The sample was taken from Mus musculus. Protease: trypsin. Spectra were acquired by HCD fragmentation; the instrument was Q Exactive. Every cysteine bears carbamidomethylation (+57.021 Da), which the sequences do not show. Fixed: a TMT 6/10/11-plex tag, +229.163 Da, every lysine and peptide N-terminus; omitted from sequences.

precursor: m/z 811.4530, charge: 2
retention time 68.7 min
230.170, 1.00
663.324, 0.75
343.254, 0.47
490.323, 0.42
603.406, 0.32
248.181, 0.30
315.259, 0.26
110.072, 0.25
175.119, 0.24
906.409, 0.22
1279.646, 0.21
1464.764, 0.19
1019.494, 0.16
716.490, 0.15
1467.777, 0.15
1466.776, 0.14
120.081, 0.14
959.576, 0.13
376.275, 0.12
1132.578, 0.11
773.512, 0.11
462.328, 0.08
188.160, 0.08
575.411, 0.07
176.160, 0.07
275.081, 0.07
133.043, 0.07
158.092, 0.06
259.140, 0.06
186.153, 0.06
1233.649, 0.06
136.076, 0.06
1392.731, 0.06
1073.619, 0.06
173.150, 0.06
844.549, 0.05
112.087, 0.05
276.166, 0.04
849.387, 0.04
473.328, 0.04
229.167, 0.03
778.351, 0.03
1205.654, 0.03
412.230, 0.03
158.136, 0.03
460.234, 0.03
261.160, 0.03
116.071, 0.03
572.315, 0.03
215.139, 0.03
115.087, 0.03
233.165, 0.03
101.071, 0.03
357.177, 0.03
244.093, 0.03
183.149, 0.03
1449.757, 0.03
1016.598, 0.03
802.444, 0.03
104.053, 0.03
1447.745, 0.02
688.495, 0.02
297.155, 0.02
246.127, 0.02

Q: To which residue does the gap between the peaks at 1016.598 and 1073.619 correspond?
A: With a residue mass of 57.021, glycine (G) matches the gap of 57.021.

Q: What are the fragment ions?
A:
y1: 175.119
y2: 276.166
y6: 663.324
y7: 778.351
y8: 849.387
y9: 906.409
y10: 1019.494
y11: 1132.578
y12: 1279.646
b1: 343.254
b2: 490.323
b3: 603.406
b4: 716.490
b5: 773.512
b6: 844.549
b7: 959.576
b8: 1016.598
b9: 1073.619
b10: 1233.649
y1-NH3: 158.092
y2-NH3: 259.140
a1: 315.259
a2: 462.328
a3: 575.411
a4: 688.495
a10: 1205.654
precursor-H2O++: 802.444
int(IT): 215.139
int(FL-CO): 233.165
int(GAD): 244.093
int(FL): 261.160
int(GGC): 275.081
int(LGAD): 357.177
imm R-NH3: 112.087
imm F: 120.081
imm C(cam): 133.043
cleaved tag: 230.170

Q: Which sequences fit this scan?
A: LFLLGADGGCITR
Estimated probability: 99%